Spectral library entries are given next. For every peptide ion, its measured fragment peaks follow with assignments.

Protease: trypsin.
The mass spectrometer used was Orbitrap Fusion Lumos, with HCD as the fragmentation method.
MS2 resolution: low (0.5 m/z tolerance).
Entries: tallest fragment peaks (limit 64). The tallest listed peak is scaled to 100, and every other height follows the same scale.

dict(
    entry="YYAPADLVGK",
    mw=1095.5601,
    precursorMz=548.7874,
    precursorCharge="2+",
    data=[(173.01, 4), (174.10, 6), (175.10, 6), (187.16, 34, "y2-NH3"), (188.15, 10), (201.14, 6), (204.18, 8, "y2"), (215.14, 18), (216.15, 5), (284.17, 9), (299.18, 100, "a2"), (300.19, 17), (303.15, 9, "y3"), (327.09, 50, "b2"), (328.18, 11), (338.21, 4), (344.25, 10), (345.23, 7), (350.35, 27, "y7^2"), (369.21, 6), (396.27, 6), (397.24, 15), (398.15, 10), (416.30, 8, "y4"), (440.35, 5), (461.20, 5), (468.35, 10), (469.27, 4), (496.32, 13), (497.42, 5), (505.39, 5), (513.32, 4, "y5-H2O"), (519.37, 4), (530.35, 7), (531.29, 13, "y5"), (532.30, 10), (539.47, 9), (551.34, 6), (552.36, 6), (553.24, 4), (567.35, 8), (568.36, 5), (602.40, 10, "y6"), (638.44, 14), (639.34, 23), (640.32, 6), (699.44, 77, "y7"), (700.38, 34, "y7 13C"), (731.40, 7), (732.48, 4), (751.45, 9), (752.47, 25, "y8-H2O"), (753.44, 6), (770.49, 95, "y8"), (771.44, 29, "y8 13C"), (817.41, 6), (820.45, 5), (863.51, 6), (880.51, 13), (881.50, 50), (882.48, 16), (883.47, 4), (933.55, 17, "y9"), (934.52, 6, "y9 13C")]
)
Probability: 0.99

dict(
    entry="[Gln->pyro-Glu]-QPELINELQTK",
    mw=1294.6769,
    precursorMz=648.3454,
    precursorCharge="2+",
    data=[(181.05, 5, "a2"), (197.18, 7), (199.18, 7), (209.14, 12, "b2"), (215.16, 6), (227.21, 5), (230.11, 2, "y2-H2O"), (243.12, 8), (244.08, 6), (248.17, 12, "y2"), (310.16, 7, "a3"), (337.47, 2), (338.18, 78, "b3"), (339.18, 11), (340.28, 3), (357.24, 9), (358.21, 9, "y3-H2O"), (359.23, 9, "y3-NH3"), (376.25, 11, "y3"), (377.20, 2, "y3 13C"), (405.17, 5), (420.06, 3), (422.52, 3), (423.24, 35, "y7^2 or a4"), (424.24, 8), (433.18, 3, "b4-H2O"), (451.27, 29, "b4"), (452.25, 4, "b4 13C"), (470.28, 3), (485.23, 5), (489.32, 16, "y4"), (490.28, 3, "y4 13C"), (536.28, 6), (564.27, 8, "b5"), (565.30, 2, "b5 13C"), (569.28, 3), (581.36, 2), (586.34, 4), (600.35, 3, "y5-H2O"), (618.40, 12, "y5"), (619.35, 3, "y5 13C"), (697.40, 3), (714.46, 7, "y6-H2O"), (715.41, 11, "y6-NH3"), (716.34, 4, "y6-NH3 13C"), (732.45, 100, "y6"), (733.43, 31, "y6 13C"), (743.44, 3), (759.52, 10), (760.47, 4), (807.45, 8, "b7"), (808.47, 4, "b7 13C"), (827.50, 3, "y7-H2O"), (828.50, 12, "y7-NH3"), (845.53, 49, "y7"), (846.51, 17, "y7 13C"), (856.57, 3), (957.53, 3), (958.60, 8, "y8"), (959.59, 3, "y8 13C"), (1069.68, 3, "y9-H2O"), (1070.59, 6, "y9-NH3"), (1087.62, 6, "y9"), (1088.55, 3, "y9 13C")]
)
Probability: 0.99

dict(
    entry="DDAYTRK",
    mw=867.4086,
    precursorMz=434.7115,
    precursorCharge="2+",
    data=[(159.11, 9), (185.04, 33), (185.94, 9), (203.03, 32, "a2"), (209.06, 13), (210.99, 19), (213.02, 19, "b2-H2O"), (231.09, 77, "b2"), (239.11, 13), (276.20, 15), (284.20, 22, "b3-H2O or y4^2"), (288.10, 13), (302.12, 21, "b3"), (303.24, 19, "y2"), (305.25, 14), (310.69, 9), (318.74, 11), (319.86, 59, "y5^2"), (320.94, 16), (322.27, 9), (322.97, 71), (325.11, 15), (335.30, 10), (340.71, 24), (341.79, 9), (344.16, 10), (347.10, 13), (349.15, 13), (354.19, 16), (359.01, 10), (362.21, 11), (371.24, 46), (373.32, 11), (377.41, 37, "y6^2"), (380.70, 9), (387.04, 10), (388.17, 9), (397.98, 9), (399.43, 10), (403.55, 14), (404.31, 61, "y3"), (405.23, 27), (413.12, 9), (416.10, 26), (416.97, 32), (417.67, 14), (419.14, 10), (426.03, 56, "parent-H2O^2"), (439.25, 21), (510.28, 18), (531.33, 19), (550.34, 14, "y4-NH3"), (567.38, 100, "y4"), (568.28, 43, "y4 13C"), (621.29, 13), (630.35, 10), (638.44, 80, "y5"), (639.41, 32, "y5 13C"), (704.37, 9, "b6-H2O"), (722.30, 12, "b6"), (730.44, 9), (731.39, 12), (732.43, 11), (741.44, 12)]
)
Probability: 0.99